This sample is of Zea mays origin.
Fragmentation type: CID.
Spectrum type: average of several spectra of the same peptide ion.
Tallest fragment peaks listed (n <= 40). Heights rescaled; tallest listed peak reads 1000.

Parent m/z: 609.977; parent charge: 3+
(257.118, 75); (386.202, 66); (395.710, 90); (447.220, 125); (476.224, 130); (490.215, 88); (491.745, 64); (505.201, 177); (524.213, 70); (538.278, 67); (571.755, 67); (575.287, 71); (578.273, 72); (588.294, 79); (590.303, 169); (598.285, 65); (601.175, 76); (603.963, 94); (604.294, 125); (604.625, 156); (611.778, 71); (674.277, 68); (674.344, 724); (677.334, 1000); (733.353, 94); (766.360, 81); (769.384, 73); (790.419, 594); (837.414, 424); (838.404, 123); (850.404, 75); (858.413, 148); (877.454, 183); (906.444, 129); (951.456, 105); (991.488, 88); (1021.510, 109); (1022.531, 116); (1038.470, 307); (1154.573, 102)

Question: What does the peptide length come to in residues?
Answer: Number of residues: 16.

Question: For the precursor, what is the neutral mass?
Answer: It is 1826.909 Da, since (m/z − 1.00728) × 3 gives that value.

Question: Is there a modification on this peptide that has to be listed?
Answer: Yes, oxidation on M3.

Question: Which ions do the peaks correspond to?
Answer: 395.710: y7^2+ | 476.224: b8^2+ | 575.287: b5 | 590.303: y5 | 603.963: prec-H2O^3+ | 604.294: prec-NH3^3+ | 604.625: prec-NH3^3+ iso1 | 674.344: b6 | 677.334: y6 | 790.419: y7 | 837.414: b7 | 838.404: b7 iso1 | 850.404: y15^2+ | 877.454: y8 | 951.456: b8 | 991.488: y9 | 1038.470: b9 | 1154.573: y10

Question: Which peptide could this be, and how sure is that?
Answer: KGM[Oxidation]LEVYNSLSEEGKK (prob. 0.99)

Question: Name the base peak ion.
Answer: Identity of m/z 677.334: y6 - the last 6 residues (SEEGKK), charge 1+.

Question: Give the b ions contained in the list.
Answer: b5, b6, b7, b8 and b9.